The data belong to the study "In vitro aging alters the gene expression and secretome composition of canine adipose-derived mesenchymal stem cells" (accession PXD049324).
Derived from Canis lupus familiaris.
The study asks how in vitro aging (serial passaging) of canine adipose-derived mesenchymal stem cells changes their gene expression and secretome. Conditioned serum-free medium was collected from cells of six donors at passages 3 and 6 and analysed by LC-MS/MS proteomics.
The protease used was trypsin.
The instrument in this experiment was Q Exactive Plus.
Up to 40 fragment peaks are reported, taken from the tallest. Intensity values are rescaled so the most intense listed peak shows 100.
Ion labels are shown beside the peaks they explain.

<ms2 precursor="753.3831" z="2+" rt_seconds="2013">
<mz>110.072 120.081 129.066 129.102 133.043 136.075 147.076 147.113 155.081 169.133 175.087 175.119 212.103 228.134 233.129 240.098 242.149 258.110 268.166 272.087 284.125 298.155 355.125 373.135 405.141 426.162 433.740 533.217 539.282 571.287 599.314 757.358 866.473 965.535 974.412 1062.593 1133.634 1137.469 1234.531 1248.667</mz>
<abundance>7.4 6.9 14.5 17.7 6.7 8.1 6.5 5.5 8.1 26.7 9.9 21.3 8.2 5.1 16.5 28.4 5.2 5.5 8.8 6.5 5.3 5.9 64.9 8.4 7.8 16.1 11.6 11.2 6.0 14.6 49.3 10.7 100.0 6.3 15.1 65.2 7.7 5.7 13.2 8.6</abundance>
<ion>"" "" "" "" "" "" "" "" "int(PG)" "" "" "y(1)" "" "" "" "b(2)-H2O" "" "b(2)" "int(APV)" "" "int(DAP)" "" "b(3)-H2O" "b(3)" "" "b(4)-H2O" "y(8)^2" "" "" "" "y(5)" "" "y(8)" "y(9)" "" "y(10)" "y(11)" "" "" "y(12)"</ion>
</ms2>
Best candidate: EQDAPVPGLPPTER
Confidence in the match: 0.99
Modifications: none; Elemental formula: C65H104N18O23; Monoisotopic mass: 1504.7522 Da